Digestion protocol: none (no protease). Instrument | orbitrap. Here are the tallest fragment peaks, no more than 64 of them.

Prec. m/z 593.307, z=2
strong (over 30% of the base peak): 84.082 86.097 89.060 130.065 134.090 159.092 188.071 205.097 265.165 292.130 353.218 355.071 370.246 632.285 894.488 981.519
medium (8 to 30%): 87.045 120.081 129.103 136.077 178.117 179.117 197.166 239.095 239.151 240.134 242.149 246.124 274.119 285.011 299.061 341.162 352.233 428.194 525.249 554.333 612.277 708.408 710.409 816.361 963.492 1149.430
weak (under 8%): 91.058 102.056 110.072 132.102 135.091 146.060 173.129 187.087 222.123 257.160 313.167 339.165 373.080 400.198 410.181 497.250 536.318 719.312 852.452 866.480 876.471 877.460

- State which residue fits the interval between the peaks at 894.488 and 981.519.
  The gap amounts to 87.031; the matching residue is serine (S) at residue mass 87.032.

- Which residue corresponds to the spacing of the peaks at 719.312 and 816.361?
  Measured gap 97.049 versus residue mass 97.053: a match to proline (P).

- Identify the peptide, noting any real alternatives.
  KQLPSPGWSW
Estimated confidence: 0.99

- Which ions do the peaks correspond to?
  292.130: y2, 205.097: y1, 632.285: y5, 159.092: immonium W, 894.488: b8, 370.246: b3, 84.082: immonium K-17, 981.519: b9, 86.097: immonium L/I, 353.218: b3-17, 341.162: PGW internal, 554.333: b5, 708.408: b7, 428.194: SPGW internal, 525.249: PSPGW internal, 816.361: y7, 352.233: b3-18, 274.119: y2-18, 240.134: b2-17, 239.151: b2-18, 612.277: PSPGWS internal, 242.149: QL internal, 257.160: b2, 719.312: y6, 876.471: b8-18, 536.318: b5-18, 187.087: y1-18, 339.165: PSPG internal, 877.460: b8-17

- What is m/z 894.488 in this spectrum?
  Assignment for m/z 894.488: b8, i.e. the first 8 residues (KQLPSPGW), charge 1+.

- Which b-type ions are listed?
  b2, b3, b5, b7, b8 and b9.